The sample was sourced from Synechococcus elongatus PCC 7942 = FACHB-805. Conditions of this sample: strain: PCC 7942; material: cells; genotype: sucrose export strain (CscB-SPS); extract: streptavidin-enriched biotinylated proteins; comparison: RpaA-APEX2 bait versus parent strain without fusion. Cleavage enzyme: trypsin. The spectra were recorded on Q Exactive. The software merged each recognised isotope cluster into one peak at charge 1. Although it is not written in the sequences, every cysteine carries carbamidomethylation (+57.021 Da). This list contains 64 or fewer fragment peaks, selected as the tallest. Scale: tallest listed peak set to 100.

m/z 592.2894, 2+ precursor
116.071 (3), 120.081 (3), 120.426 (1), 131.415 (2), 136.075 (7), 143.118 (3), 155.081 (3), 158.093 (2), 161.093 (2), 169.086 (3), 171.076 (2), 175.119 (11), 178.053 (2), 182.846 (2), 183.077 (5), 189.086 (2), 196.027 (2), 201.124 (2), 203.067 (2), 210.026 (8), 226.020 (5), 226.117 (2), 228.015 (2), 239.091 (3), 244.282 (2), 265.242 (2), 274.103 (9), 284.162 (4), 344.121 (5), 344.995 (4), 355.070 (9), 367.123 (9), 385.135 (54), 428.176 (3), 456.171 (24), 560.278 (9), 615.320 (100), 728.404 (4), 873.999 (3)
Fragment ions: 615.320 = y5, 385.135 = b4, 456.171 = b5, 175.119 = y1, 367.123 = b4-H2O, 274.103 = internal ASD, 183.077 = b2, 728.404 = y6, 428.176 = a5, 155.081 = a2, 226.117 = internal PQ, 203.067 = internal SD, 158.093 = y1-NH3
Proposed sequence: (-17.03)-QASDAIPQQSR 0.99
PTMs: cyclisation to pyroglutamate on the N-terminus
Molecular formula: C48H78N16O19
Matched intensity: 71%
Bonds covered: 5 of 10
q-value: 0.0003
From protein: DNA gyrase subunit A (gyrA, Q31RN3)
Residues: 803-813
Taxon: Synechococcus elongatus
Precursor neutral mass: 1182.564 Da